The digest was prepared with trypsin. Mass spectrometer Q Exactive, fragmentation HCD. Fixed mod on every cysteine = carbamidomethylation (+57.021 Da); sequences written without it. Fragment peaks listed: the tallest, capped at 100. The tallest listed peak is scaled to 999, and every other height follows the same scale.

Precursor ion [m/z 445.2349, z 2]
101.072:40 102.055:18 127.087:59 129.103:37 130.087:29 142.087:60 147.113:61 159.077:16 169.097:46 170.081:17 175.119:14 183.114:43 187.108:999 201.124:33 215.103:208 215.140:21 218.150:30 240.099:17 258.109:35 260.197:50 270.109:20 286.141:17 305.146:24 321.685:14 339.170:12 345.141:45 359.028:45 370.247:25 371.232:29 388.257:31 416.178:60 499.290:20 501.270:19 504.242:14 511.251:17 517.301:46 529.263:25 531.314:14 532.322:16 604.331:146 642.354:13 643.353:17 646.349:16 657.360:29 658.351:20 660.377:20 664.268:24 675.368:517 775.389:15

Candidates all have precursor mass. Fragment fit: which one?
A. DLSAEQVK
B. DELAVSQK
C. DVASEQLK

Answer: C
Matched b and y ions by option: 1 for A, 1 for B and 8 for C.

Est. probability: 0.99
Matched peaks: 101.072 is imm Q, 102.055 is imm E, 129.103 is y1-H2O, 130.087 is y1-NH3, 147.113 is y1, 159.077 is internal AS, 187.108 is a2, 215.103 is b2, 240.099 is internal EQ-H2O, 258.109 is internal EQ, 260.197 is y2, 286.141 is b3, 345.141 is internal SEQ, 370.247 is y3-H2O, 371.232 is y3-NH3, 388.257 is y3, 416.178 is internal ASEQ, 499.290 is y4-H2O, 517.301 is y4, 604.331 is y5, 657.360 is y6-H2O, 675.368 is y6